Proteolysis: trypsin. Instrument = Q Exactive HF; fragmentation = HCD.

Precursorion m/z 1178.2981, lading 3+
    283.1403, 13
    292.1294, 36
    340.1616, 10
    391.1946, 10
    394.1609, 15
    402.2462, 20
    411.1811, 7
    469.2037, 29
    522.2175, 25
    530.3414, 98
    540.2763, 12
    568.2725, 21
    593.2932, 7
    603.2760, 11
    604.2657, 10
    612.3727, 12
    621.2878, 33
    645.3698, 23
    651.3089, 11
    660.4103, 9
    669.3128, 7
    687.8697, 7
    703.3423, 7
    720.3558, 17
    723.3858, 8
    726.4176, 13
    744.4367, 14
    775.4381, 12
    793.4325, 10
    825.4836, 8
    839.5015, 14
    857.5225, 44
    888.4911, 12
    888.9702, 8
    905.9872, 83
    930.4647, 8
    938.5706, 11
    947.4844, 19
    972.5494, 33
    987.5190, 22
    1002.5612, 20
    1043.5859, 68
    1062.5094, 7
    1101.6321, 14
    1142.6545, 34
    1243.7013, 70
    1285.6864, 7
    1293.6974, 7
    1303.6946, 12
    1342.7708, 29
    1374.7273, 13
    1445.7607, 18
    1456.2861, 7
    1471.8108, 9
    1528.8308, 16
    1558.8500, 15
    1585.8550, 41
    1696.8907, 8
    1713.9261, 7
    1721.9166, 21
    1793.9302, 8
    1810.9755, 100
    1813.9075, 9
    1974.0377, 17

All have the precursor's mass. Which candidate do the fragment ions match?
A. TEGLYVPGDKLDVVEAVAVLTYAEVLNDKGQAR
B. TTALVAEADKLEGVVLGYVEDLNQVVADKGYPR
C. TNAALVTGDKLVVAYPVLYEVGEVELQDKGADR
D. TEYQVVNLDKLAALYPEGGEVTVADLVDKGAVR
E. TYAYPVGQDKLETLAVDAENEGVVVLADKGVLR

D, namely TEYQVVNLDKLAALYPEGGEVTVADLVDKGAVR. b and y ions matched: 0 for A, 0 for B, 0 for C, 28 for D and 0 for E.

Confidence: confident, 99%
Assignments: [(402.2462, "y4+"), (530.3414, "y5+"), (645.3698, "y6+"), (744.4367, "y7+"), (857.5225, "y8+"), (972.5494, "y9+"), (1043.5859, "y10+"), (1142.6545, "y11+"), (1243.7013, "y12+"), (1342.7708, "y13+"), (1471.8108, "y14+"), (1528.8308, "y15+"), (1585.8550, "y16+"), (793.4325, "y16++"), (1293.6974, "y25++"), (394.1609, "b3+"), (522.2175, "b4+"), (621.2878, "b5+"), (720.3558, "b6+"), (947.4844, "b8+"), (1062.5094, "b9+"), (1303.6946, "b11+"), (1374.7273, "b12+"), (687.8697, "b12++"), (1445.7607, "b13+"), (723.3858, "b13++"), (1558.8500, "b14+"), (1721.9166, "b15+"), (1696.8907, "y17-H2O+"), (1793.9302, "y18-H2O+"), (603.2760, "b5-H2O+"), (604.2657, "b5-NH3+"), (930.4647, "b8-NH3+"), (1285.6864, "b11-H2O+"), (593.2932, "a5+"), (292.1294, "int YQ"), (391.1946, "int YQV")]